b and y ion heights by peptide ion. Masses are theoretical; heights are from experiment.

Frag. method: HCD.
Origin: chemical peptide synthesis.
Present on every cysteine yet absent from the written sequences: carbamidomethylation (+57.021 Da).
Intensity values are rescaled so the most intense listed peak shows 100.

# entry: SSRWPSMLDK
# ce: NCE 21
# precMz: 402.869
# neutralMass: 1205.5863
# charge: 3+
147.113  22.0 = y1
166.090  1.1 = b3^2+
175.071  16.0 = b2
188.116  3.3 = y3^2+
253.636  11.0 = y4^2+
259.130  26.6 = b4^2+
262.140  36.2 = y2
307.656  40.3 = b5^2+
331.172  23.2 = b3
345.678  48.1 = y6^2+
351.172  43.8 = b6^2+
375.224  69.6 = y3
416.692  7.8 = b7^2+
438.718  1.5 = y7^2+
473.234  2.7 = b8^2+
506.264  100.0 = y4
516.768  67.6 = y8^2+
517.252  98.5 = b4
530.748  5.1 = b9^2+
560.284  97.7 = y9^2+
593.296  95.2 = y5
614.305  2.6 = b5
690.349  30.7 = y6
701.337  29.6 = b6
832.377  7.3 = b7
876.428  1.9 = y7
END

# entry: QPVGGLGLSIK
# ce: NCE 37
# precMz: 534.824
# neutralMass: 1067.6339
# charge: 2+
147.113  45.8 = y1
226.119  0.9 = b2
260.197  18.7 = y2
315.713  1.0 = y6^2+
325.187  1.6 = b3
347.229  34.1 = y3
460.313  7.1 = y4
470.795  0.9 = y10^2+
517.334  39.1 = y5
630.419  12.8 = y6
687.440  25.1 = y7
744.461  100.0 = y8
843.530  37.8 = y9
922.536  1.5 = b10
940.583  1.0 = y10
END

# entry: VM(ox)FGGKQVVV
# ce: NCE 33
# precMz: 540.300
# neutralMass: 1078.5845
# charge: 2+
118.086  20.6 = y1
217.155  39.3 = y2
247.111  100.0 = b2
382.692  19.5 = b7^2+
394.180  11.0 = b3
432.226  21.6 = b8^2+
444.282  2.7 = y4
451.201  4.2 = b4
481.760  2.4 = b9^2+
490.765  1.6 = y9^2+
508.222  5.6 = b5
629.398  3.8 = y6
636.317  25.9 = b6
686.420  15.9 = y7
764.376  60.4 = b7
833.488  35.9 = y8
863.444  63.6 = b8
962.513  7.6 = b9
980.523  4.5 = y9
END

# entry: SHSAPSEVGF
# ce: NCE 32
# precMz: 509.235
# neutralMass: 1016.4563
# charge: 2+
166.086  100.0 = y1
223.108  98.1 = y2
225.098  22.6 = b2
240.614  0.6 = b5^2+
284.130  0.6 = b6^2+
312.130  12.5 = b3
322.176  7.2 = y3
348.651  3.7 = b7^2+
383.167  39.9 = b4
398.185  1.3 = b8^2+
426.696  1.1 = b9^2+
451.219  0.5 = y4
480.220  4.5 = b5
567.252  9.0 = b6
635.304  1.3 = y6
696.295  95.7 = b7
795.363  29.1 = b8
852.385  18.7 = b9
END